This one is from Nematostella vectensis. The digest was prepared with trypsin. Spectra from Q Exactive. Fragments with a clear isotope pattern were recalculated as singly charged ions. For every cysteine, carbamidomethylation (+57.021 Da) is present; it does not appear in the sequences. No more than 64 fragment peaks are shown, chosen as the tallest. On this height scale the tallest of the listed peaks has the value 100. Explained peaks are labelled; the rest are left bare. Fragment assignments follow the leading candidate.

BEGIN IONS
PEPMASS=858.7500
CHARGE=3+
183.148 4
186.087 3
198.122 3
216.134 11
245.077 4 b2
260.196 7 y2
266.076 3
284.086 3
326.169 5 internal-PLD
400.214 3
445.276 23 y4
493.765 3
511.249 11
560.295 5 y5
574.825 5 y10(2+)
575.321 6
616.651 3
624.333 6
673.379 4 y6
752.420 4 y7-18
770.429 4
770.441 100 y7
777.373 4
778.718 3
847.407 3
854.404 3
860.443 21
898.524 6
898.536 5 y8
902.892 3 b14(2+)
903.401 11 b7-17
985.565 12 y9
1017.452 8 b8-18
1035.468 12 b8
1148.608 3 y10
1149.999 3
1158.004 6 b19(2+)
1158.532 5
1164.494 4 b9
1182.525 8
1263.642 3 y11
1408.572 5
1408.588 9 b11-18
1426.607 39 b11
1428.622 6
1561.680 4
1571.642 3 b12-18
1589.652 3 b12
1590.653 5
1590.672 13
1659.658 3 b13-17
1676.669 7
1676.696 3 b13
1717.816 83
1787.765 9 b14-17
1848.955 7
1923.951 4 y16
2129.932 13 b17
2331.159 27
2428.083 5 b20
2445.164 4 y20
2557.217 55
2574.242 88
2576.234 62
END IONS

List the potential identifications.
EDYKDRIDEFDYSKPLDGQIK
Chance of being right: 0.99
Could also be: none close

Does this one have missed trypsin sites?
The count is 2, after K4 and R6.

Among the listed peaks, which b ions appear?
b2, b8, b9, b11, b12, b13, b14, b17, b19 and b20.